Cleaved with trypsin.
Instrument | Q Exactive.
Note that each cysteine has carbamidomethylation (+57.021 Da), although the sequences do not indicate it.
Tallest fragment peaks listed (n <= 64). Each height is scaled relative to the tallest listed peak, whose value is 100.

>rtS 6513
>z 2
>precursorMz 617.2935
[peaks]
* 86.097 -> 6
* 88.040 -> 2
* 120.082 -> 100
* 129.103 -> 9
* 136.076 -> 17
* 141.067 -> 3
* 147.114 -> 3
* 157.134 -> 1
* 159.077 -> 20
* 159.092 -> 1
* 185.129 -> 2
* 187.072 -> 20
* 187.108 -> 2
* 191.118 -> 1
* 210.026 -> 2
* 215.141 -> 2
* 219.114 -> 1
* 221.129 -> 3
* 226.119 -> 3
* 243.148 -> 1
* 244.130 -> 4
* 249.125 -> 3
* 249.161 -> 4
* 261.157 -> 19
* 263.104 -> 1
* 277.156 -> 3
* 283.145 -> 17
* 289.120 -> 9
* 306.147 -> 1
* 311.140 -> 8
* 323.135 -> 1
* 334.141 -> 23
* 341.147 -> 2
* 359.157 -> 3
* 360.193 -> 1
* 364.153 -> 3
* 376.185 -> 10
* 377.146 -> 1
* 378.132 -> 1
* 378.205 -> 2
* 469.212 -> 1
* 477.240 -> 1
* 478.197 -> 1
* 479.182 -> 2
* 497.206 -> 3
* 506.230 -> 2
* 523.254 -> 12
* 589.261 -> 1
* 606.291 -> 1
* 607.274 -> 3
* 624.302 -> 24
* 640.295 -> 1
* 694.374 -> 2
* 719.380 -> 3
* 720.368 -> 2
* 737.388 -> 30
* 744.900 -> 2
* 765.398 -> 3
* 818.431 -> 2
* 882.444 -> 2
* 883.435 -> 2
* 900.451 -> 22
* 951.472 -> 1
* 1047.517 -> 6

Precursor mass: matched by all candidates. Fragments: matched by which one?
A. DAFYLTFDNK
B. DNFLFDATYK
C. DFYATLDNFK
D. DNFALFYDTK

DAFYLTFDNK, option A. The b and y ion matches total 11 for A, 2 for B, 5 for C and 2 for D.

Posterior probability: 0.90
Lower-ranked matches: DAFYITFDNK [0.10]
Labelled peaks for the first candidate: 86.097 (imm(L/I)), 88.040 (a1), 120.082 (imm(F)), 129.103 (y1-H2O), 136.076 (imm(Y)), 147.114 (y1), 159.077 (a2), 187.072 (b2), 191.118 (int. AF-CO), 215.141 (int. LT), 219.114 (int. AF), 221.129 (int. TF-CO), 243.148 (y2-H2O), 244.130 (y2-NH3), 249.125 (int. TF), 249.161 (int. YL-CO), 261.157 (y2), 263.104 (int. FD), 277.156 (int. YL), 283.145 (int. FY-CO), 306.147 (a3), 311.140 (int. FY), 334.141 (b3), 359.157 (y3-NH3), 360.193 (y6-H2O++), 364.153 (int. TFD), 376.185 (y3), 377.146 (int. FDN), 378.205 (int. YLT), 469.212 (a4), 477.240 (int. LTFD), 478.197 (int. TFDN), 497.206 (b4), 506.230 (y4-NH3), 523.254 (y4), 606.291 (y5-H2O), 607.274 (y5-NH3), 624.302 (y5), 719.380 (y6-H2O), 737.388 (y6), 882.444 (y7-H2O), 900.451 (y7), 1047.517 (y8)